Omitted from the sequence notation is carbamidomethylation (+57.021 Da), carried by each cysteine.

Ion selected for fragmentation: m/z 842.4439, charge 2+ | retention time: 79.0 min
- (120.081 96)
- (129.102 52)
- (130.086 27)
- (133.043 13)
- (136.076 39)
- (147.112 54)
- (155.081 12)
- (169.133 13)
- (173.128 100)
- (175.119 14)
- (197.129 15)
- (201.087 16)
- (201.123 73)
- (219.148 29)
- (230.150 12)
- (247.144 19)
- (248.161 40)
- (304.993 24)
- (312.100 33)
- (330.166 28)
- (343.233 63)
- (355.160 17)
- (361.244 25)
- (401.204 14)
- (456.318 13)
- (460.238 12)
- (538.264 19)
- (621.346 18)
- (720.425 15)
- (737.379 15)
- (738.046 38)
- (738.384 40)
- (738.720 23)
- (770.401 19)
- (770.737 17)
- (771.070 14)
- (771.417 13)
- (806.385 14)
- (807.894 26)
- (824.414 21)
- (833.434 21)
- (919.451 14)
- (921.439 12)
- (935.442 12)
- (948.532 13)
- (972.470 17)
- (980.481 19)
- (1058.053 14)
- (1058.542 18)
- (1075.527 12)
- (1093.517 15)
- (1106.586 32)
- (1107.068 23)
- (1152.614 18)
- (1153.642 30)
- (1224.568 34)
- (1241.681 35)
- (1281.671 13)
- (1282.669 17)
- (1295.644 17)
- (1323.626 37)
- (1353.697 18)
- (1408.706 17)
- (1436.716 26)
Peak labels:
mz,ion
147.112,y1
248.161,y2
361.244,y3
806.385,b6
919.451,b7
460.238,b7^2
1093.517,b9
1224.568,b10
1323.626,b11
1436.716,b12
129.102,y1-H2O
130.086,y1-NH3
230.150,y2-H2O
343.233,y3-H2O
1075.527,b9-H2O
538.264,b9-H2O^2
1295.644,a11
833.434,prec-H2O^2
330.166,internal-EIS
120.081,immonium F
Likeliest peptide: RFFPEEISSMVLTK, firm
Modifications: none | Calculated monoisotopic mass: 1682.8702 Da | Intensity explained: 38% | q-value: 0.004

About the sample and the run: The protease here was trypsin. The peptide ions were fragmented by HCD; the mass spectrometer was Q Exactive HF-X.